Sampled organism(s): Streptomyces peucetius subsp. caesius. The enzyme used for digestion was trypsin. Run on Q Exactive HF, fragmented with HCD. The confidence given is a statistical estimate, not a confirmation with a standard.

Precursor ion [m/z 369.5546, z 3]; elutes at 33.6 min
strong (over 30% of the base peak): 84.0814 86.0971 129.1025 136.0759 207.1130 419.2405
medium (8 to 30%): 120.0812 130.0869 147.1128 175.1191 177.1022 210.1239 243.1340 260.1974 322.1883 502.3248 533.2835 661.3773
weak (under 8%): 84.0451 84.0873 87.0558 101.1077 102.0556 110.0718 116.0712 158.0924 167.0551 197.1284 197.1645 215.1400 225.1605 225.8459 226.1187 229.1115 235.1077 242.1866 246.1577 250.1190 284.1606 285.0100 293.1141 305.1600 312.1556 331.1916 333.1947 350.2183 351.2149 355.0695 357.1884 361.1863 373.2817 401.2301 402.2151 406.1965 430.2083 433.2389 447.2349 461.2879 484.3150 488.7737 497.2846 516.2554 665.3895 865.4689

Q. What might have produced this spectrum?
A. LKGFKNPFR
Assignment confidence: 99%

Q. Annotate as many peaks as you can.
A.
84.08  immonium K-NH3
86.10  immonium L/I
87.06  immonium N
101.11  immonium K
120.08  immonium F
158.09  y1-NH3
175.12  y1
210.12  y3++
225.16  b2-NH3
242.19  b2
305.16  y2-NH3
322.19  y2
331.19  y5++
333.19  int KGF
401.23  y3-H2O
402.22  y3-NH3
419.24  y3
433.24  y7++
447.23  int GFKN
461.29  int KGFK
488.77  y8-NH3++
497.28  y8++
516.26  y4-NH3
533.28  y4
661.38  y5
865.47  y7

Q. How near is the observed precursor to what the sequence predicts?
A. That is an error of +2.1 ppm, since the calculated m/z is 369.5538.

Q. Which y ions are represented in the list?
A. y1, y2, y3, y4, y5, y7 and y8.

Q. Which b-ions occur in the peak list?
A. b2.